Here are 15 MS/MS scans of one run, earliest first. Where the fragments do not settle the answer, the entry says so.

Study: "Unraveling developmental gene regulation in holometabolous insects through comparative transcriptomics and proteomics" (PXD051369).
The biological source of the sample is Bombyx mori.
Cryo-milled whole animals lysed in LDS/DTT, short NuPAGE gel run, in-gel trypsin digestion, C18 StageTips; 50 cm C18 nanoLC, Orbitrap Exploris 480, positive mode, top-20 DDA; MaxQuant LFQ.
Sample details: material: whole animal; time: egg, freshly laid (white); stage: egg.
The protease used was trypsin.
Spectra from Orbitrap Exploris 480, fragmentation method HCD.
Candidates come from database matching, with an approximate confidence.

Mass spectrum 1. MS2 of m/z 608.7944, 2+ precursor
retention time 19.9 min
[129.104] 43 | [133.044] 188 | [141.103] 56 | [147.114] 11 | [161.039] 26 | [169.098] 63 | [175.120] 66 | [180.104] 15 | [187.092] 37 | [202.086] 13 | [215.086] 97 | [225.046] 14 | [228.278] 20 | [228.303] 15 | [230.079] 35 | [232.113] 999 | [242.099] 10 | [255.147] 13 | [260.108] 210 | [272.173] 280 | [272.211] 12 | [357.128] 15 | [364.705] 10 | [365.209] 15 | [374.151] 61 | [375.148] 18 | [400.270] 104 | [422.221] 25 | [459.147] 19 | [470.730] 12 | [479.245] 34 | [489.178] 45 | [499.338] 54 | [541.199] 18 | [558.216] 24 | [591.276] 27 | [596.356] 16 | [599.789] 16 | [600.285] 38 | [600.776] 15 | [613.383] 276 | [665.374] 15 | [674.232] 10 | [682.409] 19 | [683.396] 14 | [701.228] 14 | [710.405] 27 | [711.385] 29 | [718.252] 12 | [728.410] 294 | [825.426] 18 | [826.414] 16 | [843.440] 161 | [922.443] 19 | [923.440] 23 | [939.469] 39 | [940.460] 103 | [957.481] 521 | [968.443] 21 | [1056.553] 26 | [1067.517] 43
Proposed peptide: C[+57.0215]VNDN[+0.9840]NVKPR (confident)
Chemical formula: C48H81N17O18S
Monoisotopic mass: 1215.5666 Da
Observed mass: 1215.574 Da
Marked peaks:
  232.11 a2
  957.48 y8
  728.41 y6
  272.17 y2
  613.38 y5
  260.11 b2
  133.04 a1
  843.44 y7
  400.27 y3
  940.46 y8-NH3
  175.12 y1
  374.15 b3
  499.34 y4
  489.18 b4
  939.47 y8-H2O
  600.29 precursor-NH3²⁺
  230.08 int ND
  479.25 y8²⁺
  711.39 y6-NH3
  1056.55 y9
  422.22 y7²⁺
  459.15 int NDN[+0.9840]N
  825.43 y7-H2O
  826.41 y7-NH3
  599.79 precursor-H2O²⁺
  596.36 y5-NH3
  357.13 b3-NH3
  701.23 b6-NH3
  255.15 y2-NH3
  470.73 y8-NH3²⁺
  718.25 b6
  242.10 b2-H2O
  364.71 y6²⁺

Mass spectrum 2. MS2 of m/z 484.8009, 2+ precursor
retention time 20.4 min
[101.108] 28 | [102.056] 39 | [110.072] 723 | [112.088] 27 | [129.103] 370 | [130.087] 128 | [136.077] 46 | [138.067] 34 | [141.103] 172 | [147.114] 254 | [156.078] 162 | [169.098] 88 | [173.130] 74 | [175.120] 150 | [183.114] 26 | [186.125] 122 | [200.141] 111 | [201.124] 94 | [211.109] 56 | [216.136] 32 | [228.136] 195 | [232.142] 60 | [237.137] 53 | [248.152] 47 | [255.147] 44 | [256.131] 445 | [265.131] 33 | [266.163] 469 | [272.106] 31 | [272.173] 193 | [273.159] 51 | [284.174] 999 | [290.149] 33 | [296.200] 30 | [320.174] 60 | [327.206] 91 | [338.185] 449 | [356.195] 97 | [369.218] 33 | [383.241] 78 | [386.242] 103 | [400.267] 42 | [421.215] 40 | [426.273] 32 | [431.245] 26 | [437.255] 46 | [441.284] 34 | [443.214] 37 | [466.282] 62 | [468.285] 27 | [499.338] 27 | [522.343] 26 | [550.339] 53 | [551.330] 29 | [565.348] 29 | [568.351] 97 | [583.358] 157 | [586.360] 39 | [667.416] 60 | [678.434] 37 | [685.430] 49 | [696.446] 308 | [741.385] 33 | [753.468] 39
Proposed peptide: SK[+57.0215]LVTVHK (tentative); [+57.0215]-SKLVTVHK (doubtful)
Observed mass: 967.587 Da
Marked peaks under the best match:
  284.17 y2
  110.07 immonium H
  266.16 y2-H2O
  338.19 int TVH
  256.13 b2-NH3
  129.10 y1-H2O
  696.45 y6
  147.11 y1
  583.36 y5
  130.09 y1-NH3
  386.24 b3
  568.35 b5-H2O
  201.12 int VT
  383.24 y3
  173.13 int VT-CO
  466.28 y4-H2O
  320.17 int TVH-H2O
  667.42 b6-H2O
  237.14 int VH
  273.16 b2
  685.43 b6
  437.26 int VTVH
  255.15 b2-H2O
  586.36 b5
  678.43 y6-H2O
  441.28 y7²⁺
  369.22 b3-NH3
  565.35 y5-H2O
  101.11 immonium K
  468.29 b4-NH3
  183.11 int VT-H2O

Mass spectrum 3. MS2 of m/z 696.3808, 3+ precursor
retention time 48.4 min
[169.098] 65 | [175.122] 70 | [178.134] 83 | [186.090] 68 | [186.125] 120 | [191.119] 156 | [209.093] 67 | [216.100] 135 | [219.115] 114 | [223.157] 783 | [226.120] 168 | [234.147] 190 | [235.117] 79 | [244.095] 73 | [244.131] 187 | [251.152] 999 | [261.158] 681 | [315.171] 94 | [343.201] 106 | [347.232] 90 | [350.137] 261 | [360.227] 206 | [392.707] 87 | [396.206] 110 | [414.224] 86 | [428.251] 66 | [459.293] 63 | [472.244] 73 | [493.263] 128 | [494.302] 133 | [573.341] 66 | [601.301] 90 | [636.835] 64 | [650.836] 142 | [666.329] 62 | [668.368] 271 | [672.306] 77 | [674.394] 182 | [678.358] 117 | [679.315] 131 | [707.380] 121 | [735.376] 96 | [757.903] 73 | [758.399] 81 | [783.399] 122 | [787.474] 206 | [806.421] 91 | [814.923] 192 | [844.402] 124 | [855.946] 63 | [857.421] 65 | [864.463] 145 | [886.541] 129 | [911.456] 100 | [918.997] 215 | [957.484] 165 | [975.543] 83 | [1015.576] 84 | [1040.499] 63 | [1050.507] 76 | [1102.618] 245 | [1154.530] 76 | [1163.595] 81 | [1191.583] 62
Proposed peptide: HLYEEK[+57.0215]KSEVITNVVNK (leaning); HLYEEKK[+57.0215]SEVITNVVNK (doubtful)
Observed mass: 2086.121 Da
Marked peaks under the best match:
  251.15 b2
  223.16 a2
  261.16 y2
  1102.62 y10
  919.00 y15²⁺
  360.23 y3
  787.47 y7
  814.92 b13²⁺
  244.13 y2-NH3
  674.39 y6
  864.46 b14²⁺
  650.84 b10²⁺
  216.10 int TN
  886.54 y8
  493.26 b7²⁺
  707.38 b11²⁺
  396.21 b3-H2O
  343.20 y3-NH3
  315.17 int EK[+57.0215]
  601.30 b9²⁺
  1015.58 y9
  975.54 y16²⁺
  758.40 b12²⁺+i
  672.31 b5
  757.90 b12²⁺
  573.34 y5
  428.25 int VITN
  857.42 b6
  459.29 y4
  855.95 b14-NH3²⁺

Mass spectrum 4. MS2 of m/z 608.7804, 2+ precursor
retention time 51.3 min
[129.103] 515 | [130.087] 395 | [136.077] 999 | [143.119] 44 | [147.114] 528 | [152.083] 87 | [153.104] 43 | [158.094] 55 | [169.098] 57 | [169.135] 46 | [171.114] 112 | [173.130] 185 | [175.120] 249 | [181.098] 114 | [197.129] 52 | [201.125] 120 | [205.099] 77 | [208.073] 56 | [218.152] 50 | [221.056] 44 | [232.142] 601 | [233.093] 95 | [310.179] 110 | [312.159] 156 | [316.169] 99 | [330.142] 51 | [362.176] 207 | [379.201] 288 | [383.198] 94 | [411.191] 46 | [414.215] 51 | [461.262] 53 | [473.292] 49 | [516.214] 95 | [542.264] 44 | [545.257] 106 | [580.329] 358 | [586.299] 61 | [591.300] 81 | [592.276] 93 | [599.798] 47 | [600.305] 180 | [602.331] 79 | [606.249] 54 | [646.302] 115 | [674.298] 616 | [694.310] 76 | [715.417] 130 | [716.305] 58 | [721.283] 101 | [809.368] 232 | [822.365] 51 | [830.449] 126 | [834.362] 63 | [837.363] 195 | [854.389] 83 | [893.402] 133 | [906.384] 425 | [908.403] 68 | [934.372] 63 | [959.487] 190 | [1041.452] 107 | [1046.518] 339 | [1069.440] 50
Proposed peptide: [+26.0157]-LGDALDSDNDR (doubtful)
Observed mass: 1215.546 Da
Marked peaks:
  175.12 y1
  312.16 b3
  721.28 y6
  383.20 b4
  834.36 y7
  158.09 y1-NH3
  606.25 y5
  197.13 b2
  169.14 a2

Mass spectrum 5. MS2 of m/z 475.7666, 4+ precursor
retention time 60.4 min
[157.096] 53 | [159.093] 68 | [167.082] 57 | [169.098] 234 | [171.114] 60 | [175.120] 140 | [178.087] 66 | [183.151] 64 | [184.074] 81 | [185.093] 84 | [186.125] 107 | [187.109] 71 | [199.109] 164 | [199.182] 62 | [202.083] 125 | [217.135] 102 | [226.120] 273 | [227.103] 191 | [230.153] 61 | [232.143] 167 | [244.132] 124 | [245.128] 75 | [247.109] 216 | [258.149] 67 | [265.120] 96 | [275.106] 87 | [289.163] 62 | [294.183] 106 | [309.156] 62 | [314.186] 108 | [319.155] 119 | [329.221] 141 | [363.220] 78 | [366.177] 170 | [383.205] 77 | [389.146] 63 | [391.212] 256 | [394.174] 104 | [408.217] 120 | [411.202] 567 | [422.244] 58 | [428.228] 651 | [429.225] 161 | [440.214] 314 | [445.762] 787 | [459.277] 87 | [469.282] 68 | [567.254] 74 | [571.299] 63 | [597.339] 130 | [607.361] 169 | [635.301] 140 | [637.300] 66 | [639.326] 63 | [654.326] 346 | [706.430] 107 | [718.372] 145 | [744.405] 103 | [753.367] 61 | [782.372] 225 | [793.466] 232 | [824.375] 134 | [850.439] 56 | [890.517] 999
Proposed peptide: KGQNPEVSGIPSVK[+57.0215]QFK (fairly confident)
Chemical formula: C84H138N24O26
Monoisotopic mass: 1899.0214 Da
Observed mass: 1899.037 Da
Marked peaks:
  890.52 y7
  445.76 y7²⁺
  428.23 b4
  411.20 b4-NH3
  654.33 b6
  440.21 int NPEV
  226.12 int VSG-H2O
  169.10 b2-NH3
  793.47 y6
  227.10 int PE
  607.36 y4
  199.11 int PE-CO
  597.34 int PSVK[+57.0215]Q
  244.13 int VSG
  319.16 b6-NH3²⁺
  314.19 b3
  186.13 b2
  706.43 y5
  294.18 y2
  744.41 int PSVK[+57.0215]QF
  185.09 int PS
  187.11 int VS
  469.28 int PSVK[+57.0215]
  258.15 int SGI
  637.30 b6-NH3
  171.11 int GI
  422.24 y3
  167.08 int PS-H2O

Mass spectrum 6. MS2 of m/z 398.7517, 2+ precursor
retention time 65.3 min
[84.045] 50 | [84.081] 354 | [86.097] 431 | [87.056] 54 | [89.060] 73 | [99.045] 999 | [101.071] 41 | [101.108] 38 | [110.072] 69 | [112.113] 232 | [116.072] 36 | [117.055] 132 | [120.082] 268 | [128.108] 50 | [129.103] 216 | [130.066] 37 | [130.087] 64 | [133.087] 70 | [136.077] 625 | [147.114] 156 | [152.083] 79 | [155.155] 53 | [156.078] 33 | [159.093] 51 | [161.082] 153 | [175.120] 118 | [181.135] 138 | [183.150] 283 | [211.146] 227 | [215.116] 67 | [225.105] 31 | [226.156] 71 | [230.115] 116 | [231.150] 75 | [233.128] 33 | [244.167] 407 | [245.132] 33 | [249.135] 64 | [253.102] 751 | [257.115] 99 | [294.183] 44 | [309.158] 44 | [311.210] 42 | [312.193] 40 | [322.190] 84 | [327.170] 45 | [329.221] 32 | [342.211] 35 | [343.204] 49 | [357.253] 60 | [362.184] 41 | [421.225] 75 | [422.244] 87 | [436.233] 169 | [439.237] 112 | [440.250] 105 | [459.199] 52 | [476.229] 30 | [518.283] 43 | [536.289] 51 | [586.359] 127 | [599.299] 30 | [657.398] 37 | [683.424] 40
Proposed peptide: [+26.0157]-IATQLPK (fairly confident)
Monoisotopic mass: 795.4854 Da
Observed mass: 795.489 Da
Marked peaks:
  86.10 immonium L/I
  244.17 y2
  84.08 immonium K-NH3
  183.15 a2
  112.11 a1
  211.15 b2
  129.10 y1-H2O
  147.11 y1
  586.36 y5
  440.25 b4
  422.24 b4-H2O
  226.16 y2-H2O
  130.09 y1-NH3
  357.25 y3
  84.05 immonium Q-NH3
  294.18 b3-H2O
  101.07 immonium Q
  312.19 b3
  101.11 immonium K
  657.40 y6

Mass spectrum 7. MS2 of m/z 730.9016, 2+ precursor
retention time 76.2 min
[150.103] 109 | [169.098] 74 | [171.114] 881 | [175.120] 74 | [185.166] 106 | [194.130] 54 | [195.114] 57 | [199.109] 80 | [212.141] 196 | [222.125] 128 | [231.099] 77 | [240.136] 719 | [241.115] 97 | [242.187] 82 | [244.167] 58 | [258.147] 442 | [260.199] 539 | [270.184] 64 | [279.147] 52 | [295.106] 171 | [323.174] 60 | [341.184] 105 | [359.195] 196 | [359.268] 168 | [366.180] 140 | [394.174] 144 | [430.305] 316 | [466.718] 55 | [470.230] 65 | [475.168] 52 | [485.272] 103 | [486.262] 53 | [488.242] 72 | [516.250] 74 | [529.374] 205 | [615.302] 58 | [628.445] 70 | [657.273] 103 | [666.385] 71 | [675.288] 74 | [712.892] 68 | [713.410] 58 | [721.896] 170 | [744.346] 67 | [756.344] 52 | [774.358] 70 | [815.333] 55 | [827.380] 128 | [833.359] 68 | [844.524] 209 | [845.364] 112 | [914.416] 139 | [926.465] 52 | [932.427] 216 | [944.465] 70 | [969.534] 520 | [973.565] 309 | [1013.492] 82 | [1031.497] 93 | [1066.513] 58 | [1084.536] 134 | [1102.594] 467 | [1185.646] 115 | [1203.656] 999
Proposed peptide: [+42.0106]-SKTEEDTVVAVLK (fairly confident)
Chemical formula: C63H109N15O24
Monoisotopic mass: 1459.7770 Da
Observed mass: 1459.789 Da
Marked peaks:
  1203.66 y11
  171.11 int VA
  240.14 b2-H2O
  260.20 y2
  258.15 b2
  430.31 y4
  973.57 y9
  932.43 b8
  844.52 y8
  529.37 y5
  359.20 b3
  721.90 precursor-H2O²⁺
  359.27 y3
  914.42 b8-H2O
  1185.65 y11-H2O
  341.18 b3-H2O
  1031.50 b9
  242.19 y2-H2O
  1013.49 b9-H2O
  231.10 int TE
  516.25 b9²⁺
  488.24 b4
  666.39 y12²⁺
  628.45 y6
  833.36 b7
  470.23 b4-H2O
  270.18 int VVA
  466.72 b8²⁺
  475.17 int TEED

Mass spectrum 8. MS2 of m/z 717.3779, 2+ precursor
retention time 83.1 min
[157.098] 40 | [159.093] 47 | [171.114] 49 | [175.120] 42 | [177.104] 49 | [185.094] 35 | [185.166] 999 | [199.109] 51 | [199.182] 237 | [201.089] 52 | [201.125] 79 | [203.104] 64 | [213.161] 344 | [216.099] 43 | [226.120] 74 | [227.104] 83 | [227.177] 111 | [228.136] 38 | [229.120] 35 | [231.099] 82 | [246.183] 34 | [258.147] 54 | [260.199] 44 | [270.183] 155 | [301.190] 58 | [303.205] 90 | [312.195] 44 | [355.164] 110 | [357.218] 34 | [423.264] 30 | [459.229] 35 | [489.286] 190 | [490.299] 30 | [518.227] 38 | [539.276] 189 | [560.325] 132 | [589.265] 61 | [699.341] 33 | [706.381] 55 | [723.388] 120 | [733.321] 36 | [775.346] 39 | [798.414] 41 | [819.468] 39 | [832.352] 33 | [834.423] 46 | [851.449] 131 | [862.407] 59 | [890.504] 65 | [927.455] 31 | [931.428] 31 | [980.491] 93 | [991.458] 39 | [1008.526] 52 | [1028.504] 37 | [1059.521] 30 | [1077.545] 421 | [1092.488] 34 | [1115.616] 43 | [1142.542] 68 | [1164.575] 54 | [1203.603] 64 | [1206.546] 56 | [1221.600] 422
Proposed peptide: VIGSPEQYAWGVK (leaning)
Observed mass: 1432.741 Da
Marked peaks:
  185.17 a2
  1221.60 y11
  1077.55 y9
  213.16 b2
  489.29 y4
  539.28 y9²⁺
  270.18 b3
  560.33 y5
  851.45 y7
  723.39 y6
  355.16 int PEQ
  980.49 y8
  303.21 y3
  227.10 int PE
  589.27 int PEQYA
  258.15 int IGS
  1164.58 y10
  199.11 int PE-CO
  171.11 int IG
  159.09 immonium W
  834.42 y7-NH3
  157.10 int GV
  775.35 int PEQYAW
  518.23 int PEQY
  185.09 int SP
  246.18 y2
  357.22 b4

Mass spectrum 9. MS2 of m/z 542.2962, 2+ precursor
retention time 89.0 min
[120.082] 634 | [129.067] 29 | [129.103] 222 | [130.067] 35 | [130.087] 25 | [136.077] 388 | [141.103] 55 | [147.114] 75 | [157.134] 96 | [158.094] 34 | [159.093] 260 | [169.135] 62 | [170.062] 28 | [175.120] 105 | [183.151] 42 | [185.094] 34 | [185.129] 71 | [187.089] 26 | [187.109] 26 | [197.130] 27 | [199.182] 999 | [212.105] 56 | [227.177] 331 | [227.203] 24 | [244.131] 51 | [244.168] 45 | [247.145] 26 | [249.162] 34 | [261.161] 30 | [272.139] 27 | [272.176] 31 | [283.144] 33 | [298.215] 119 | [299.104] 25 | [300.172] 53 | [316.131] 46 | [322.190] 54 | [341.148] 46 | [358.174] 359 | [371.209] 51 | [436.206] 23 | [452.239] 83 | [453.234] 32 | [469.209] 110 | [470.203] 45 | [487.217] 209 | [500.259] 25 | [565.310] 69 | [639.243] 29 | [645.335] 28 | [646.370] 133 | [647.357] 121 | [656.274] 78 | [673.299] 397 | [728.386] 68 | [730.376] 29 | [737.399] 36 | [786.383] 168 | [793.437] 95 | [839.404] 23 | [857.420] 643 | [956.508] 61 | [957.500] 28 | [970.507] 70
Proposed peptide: LIALWEN[-17.0265]NK (tentative); LIALWENN[-17.0265]K (doubtful)
Observed mass: 1082.578 Da
Marked peaks under the best match:
  199.18 a2
  857.42 y7
  673.30 y5
  358.17 y3
  227.18 b2
  159.09 immonium W
  129.10 y1-H2O
  487.22 y4
  786.38 y6
  298.22 b3
  469.21 y4-H2O
  157.13 int IA-CO
  656.27 y5-NH3
  147.11 y1
  185.13 int IA
  970.51 y8
  300.17 int LW
  371.21 int ALW
  244.13 y2-NH3
  316.13 int WE
  341.15 y3-NH3
  272.18 int LW-CO
  261.16 y2
  130.09 y1-NH3
  839.40 y7-H2O

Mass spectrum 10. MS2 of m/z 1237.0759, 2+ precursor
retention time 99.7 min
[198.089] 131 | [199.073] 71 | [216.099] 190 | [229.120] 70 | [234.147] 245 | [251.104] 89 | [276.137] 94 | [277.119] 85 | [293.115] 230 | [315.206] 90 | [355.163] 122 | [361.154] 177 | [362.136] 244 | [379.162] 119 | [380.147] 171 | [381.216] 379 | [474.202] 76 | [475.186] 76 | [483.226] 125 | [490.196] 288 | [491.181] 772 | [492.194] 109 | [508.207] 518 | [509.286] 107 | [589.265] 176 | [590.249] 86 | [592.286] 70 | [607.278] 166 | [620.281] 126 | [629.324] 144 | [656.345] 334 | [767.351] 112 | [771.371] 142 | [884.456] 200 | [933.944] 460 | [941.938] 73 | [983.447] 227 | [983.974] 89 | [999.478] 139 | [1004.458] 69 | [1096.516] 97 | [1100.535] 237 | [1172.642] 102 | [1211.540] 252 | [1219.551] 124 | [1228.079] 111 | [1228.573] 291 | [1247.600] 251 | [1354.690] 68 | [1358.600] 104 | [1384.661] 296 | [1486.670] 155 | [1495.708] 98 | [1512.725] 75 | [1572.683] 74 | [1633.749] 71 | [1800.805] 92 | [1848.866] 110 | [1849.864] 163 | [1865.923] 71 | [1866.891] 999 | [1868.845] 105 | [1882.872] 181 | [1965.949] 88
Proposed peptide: not identified
Observed mass: 2472.137 Da

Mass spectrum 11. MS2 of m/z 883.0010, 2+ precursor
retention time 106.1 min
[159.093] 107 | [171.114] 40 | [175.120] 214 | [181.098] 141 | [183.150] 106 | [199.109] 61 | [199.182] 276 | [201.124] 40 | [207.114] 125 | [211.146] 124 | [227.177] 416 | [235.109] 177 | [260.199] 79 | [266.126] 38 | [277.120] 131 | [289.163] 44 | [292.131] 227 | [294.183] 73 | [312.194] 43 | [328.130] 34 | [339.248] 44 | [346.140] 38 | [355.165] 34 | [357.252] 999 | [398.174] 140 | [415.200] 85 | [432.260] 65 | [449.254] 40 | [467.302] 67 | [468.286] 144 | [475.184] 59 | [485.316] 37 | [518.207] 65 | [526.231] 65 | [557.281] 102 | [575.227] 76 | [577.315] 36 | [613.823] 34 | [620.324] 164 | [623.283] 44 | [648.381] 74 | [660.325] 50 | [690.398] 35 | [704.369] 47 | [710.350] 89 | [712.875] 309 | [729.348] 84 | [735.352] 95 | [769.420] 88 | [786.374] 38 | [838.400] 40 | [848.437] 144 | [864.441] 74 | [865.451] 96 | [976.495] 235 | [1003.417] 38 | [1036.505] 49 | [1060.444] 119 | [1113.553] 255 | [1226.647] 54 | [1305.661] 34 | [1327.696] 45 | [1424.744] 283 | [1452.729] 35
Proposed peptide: ILLPTLHQIDATLC[+57.0215]R via the M+1 peak (confident)
Chemical formula: C78H134N22O22S
Monoisotopic mass: 1762.9764 Da
Protein match: Dynein axonemal assembly factor 1 homolog (A0A8R2C4X7)
Observed mass: 1763.987 Da (M+1 peak)
Marked peaks:
  227.18 b2
  712.88 y12²⁺
  1424.74 y12
  199.18 a2
  1113.55 y9
  976.50 y8
  175.12 y1
  620.32 y5
  848.44 y7
  557.28 y9²⁺
  735.35 y6
  769.42 y13²⁺
  294.18 int LPT-H2O
  1226.65 y10
  1327.70 y11
  312.19 int LPT
  449.25 int PTLH
  577.32 int PTLHQ
  690.40 int PTLHQI
  613.82 y10²⁺

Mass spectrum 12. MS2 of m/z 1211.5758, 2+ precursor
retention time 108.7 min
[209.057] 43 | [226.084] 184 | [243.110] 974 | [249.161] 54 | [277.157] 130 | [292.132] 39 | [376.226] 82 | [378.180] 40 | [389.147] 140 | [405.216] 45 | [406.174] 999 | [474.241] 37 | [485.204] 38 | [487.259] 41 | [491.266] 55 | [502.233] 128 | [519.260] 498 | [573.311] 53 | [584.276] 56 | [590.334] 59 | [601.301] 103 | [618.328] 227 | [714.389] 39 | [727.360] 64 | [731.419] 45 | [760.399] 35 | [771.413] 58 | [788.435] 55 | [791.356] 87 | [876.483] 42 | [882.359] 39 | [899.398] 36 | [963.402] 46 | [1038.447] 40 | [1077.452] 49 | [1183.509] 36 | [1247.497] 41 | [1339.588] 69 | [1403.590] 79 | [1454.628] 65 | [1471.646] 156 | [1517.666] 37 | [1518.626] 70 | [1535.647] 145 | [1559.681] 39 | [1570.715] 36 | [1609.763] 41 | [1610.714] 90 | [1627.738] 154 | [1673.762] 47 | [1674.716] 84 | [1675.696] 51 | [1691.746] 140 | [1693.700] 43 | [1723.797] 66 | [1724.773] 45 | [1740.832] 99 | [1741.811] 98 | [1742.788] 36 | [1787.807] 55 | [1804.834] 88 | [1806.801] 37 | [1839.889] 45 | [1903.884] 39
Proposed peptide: NQYLVLGVGTNWNGDHM[+15.9949]AFGVN (leaning); NQYLVLGVGTNWNGDH[+15.9949]MAFGVN (doubtful)
Observed mass: 2421.137 Da
Marked peaks under the best match:
  406.17 b3
  243.11 b2
  519.26 b4
  618.33 b5
  226.08 b2-NH3
  1471.65 y14-CH4SO
  1627.74 y16-CH4SO
  1535.65 y14
  1691.75 y16
  389.15 b3-NH3
  277.16 int YL
  502.23 b4-NH3
  601.30 b5-NH3
  1804.83 y17
  791.36 y7
  1674.72 y16-NH3
  376.23 int YLV
  1518.63 y14-NH3
  727.36 y7-CH4SO
  590.33 a5
  771.41 b7-NH3
  491.27 a4
  1787.81 y17-NH3
  788.44 b7
  249.16 int YL-CO
  1077.45 y10
  963.40 y9
  405.22 int QYL
  731.42 b6
  1839.89 y18-CH4SO
  378.18 a3
  1903.88 y18
  292.13 int QY
  714.39 b6-NH3
  1570.72 y15-CH4SO

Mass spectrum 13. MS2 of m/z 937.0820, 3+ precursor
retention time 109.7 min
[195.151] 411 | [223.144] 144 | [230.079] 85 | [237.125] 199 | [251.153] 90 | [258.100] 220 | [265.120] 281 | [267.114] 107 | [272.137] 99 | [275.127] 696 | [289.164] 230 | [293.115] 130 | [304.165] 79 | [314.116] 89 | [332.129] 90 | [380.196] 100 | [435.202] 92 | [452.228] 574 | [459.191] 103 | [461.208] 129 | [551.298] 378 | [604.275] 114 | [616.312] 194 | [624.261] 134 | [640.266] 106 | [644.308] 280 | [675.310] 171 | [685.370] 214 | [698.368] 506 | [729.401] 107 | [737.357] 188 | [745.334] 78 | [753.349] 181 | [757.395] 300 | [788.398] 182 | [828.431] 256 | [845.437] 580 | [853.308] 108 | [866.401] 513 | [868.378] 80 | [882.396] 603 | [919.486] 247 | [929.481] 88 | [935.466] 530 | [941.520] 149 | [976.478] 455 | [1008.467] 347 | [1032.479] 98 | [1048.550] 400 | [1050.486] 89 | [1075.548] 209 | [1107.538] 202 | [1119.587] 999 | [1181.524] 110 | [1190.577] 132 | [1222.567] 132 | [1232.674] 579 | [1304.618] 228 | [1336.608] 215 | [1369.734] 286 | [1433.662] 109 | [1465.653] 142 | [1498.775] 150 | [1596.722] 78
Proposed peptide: none found
Observed mass: 2808.224 Da

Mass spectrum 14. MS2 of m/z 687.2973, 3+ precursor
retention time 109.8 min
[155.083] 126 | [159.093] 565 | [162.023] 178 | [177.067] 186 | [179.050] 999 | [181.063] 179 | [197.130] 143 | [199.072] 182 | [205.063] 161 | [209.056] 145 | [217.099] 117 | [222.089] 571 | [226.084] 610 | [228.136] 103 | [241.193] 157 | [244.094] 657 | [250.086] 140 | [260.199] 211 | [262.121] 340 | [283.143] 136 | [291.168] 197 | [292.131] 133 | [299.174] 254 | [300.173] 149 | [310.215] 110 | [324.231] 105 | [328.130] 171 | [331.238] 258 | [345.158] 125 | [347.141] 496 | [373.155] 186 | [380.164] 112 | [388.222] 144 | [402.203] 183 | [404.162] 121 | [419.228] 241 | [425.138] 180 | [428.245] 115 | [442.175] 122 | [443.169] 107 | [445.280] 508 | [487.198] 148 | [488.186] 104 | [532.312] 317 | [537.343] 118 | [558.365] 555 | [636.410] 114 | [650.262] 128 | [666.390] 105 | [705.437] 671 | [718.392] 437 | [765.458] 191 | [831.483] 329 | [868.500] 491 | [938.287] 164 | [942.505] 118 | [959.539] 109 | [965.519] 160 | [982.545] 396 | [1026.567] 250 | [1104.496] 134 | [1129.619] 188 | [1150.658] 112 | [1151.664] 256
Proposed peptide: MNC[+57.0215]M[+15.9949]EYAYQLWLQGSK with a sodium ion in place of a proton (+21.982 Da); the site is not settled (doubtful); M[+15.9949]NC[+57.0215]MEYAYQLWLQGSK, carrying a sodium ion in place of a proton (+21.982 Da) at an undetermined site (doubtful)
Observed mass: 2058.870 Da
Marked peaks under the best match:
  159.09 immonium W
  718.39 y6
  831.48 y7
  532.31 y5
  419.23 y4
  291.17 y3
  402.20 y4-NH3
  938.29 b7
  942.51 y8-NH3
  959.54 y8

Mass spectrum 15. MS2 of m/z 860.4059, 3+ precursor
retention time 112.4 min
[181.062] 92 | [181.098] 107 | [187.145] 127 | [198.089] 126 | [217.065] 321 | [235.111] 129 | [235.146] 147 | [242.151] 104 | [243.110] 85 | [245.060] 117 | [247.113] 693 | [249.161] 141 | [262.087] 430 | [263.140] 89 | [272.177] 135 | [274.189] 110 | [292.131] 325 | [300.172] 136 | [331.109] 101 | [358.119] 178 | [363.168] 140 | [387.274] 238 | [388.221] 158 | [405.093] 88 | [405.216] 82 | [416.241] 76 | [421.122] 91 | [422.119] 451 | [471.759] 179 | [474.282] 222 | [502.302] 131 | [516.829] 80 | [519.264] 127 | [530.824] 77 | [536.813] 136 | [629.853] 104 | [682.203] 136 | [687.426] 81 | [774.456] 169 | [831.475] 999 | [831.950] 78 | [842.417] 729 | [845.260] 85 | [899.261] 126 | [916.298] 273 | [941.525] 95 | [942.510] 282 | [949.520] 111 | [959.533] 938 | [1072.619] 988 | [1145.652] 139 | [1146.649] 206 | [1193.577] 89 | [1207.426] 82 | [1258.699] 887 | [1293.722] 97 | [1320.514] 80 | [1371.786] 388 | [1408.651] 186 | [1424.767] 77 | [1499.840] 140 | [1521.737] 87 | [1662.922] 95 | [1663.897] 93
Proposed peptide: unassigned
Observed mass: 2578.196 Da